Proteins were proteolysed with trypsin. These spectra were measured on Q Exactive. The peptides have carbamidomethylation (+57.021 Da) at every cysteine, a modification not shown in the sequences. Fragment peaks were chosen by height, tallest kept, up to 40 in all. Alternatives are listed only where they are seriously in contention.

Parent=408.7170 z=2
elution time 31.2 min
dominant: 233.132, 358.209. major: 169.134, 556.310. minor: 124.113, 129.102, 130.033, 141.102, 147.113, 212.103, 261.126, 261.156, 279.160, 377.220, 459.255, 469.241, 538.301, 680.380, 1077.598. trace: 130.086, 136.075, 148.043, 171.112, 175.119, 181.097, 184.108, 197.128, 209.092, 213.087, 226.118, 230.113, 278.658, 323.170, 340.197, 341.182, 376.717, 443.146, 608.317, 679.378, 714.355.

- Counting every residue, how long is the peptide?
  7 residues in total.

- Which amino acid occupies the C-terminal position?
  That is lysine (K).

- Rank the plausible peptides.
  M(+15.99)LPTPNK - 0.99

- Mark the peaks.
  129.102: y1-H2O
130.086: y1-NH3
147.113: y1
184.108: internal PN-CO
197.128: b2-CH4SO
212.103: internal PN
233.132: a2
261.126: b2
261.156: y2
278.658: y5++
340.197: y3-H2O
341.182: y3-NH3
358.209: y3
376.717: parent-CH4SO++
459.255: y4
538.301: y5-H2O
556.310: y5

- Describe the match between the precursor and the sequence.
  The error is -2.1 ppm, given a calculated m/z of 408.7178.

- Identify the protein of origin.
  Dynein axonemal heavy chain 2 (kl-2, Q5LJP0), residues 2624 to 2630 (other genes whose proteins hold it: 1).

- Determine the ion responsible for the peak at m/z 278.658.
  Assignment for m/z 278.658: y5++, i.e. the last 5 residues (PTPNK), charge 2+.